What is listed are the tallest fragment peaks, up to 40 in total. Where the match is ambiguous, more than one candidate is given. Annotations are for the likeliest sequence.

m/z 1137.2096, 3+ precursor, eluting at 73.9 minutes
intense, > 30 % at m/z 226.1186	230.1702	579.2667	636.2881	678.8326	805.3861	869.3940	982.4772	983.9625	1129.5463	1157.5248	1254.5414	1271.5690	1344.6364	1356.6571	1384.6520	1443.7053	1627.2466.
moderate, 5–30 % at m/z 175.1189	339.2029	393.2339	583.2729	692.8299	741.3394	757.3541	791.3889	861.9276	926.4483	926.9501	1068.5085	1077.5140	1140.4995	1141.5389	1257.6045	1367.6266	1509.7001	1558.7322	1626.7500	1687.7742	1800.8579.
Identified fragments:
| m/z | ion |
|---|---|
| 175.1189 | y1 +R |
| 741.3394 | y6 |
| 869.3940 | y7 +Q |
| 982.4772 | y8 +L |
| 1129.5463 | y9 +F |
| 1257.6045 | y10 +Q |
| 1344.6364 | y11 +S |
| 1443.7053 | y12 +V |
| 1558.7322 | y13 +D |
| 1687.7742 | y14 +E |
| 1800.8579 | y15 +L |
| 393.2339 | b1 +(+229.16)-Y |
| 757.3541 | b4 +C(+57.02)GF |
| 1157.5248 | b7 +RED |
| 579.2667 | b7++ |
| 1271.5690 | b8 +N |
| 636.2881 | b8++ |
| 1384.6520 | b9 +I |
| 692.8299 | b9++ |
| 805.3861 | b11++ +PQ |
| 861.9276 | b12++ +L |
| 926.4483 | b13++ +E |
| 983.9625 | b14++ +D |
| 1140.4995 | b7-NH3 |
| 1254.5414 | b8-NH3 |
| 1367.6266 | b9-NH3 |
| 1068.5085 | b16-NH3++ |
| 1356.6571 | a9 |
| 226.1186 | internal PQ |
| 339.2029 | internal IPQ |
| 583.2729 | internal PQLED |
| 230.1702 | cleaved tag |
| 926.9501 | b13++ 13C |
Likeliest peptide: (+229.16)-YC(+57.02)GFREDNIPQLEDVSQFLQTC(+57.02)TGFR - 0.99
Theoretical neutral mass: 3408.6070 Da
Mass error: -0.0 ppm
Backbone bonds with an ion: 16 of 25
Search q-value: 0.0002
Protein: Phenylalanine-4-hydroxylase (Pah, P16331)
Protein positions: 216-241
Protein's organism: Mus musculus
Neutral mass: 3408.607 Da
Order taken from the database: C2-F4, R5-D7, P10-Q11, T21-F25

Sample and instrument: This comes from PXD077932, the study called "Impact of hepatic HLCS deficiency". Species sampled: Mus musculus. Recorded for this sample: run type: fraction series; material: liver; genotype: Hlcs floxed; time: 24 h fasted; tmt mix: eGFP-injected control and iCre-injected Hlcs liver knockout; fraction: 7. Proteins were cut into peptides with trypsin. Fragment spectra were generated by HCD and measured on Orbitrap Fusion Lumos.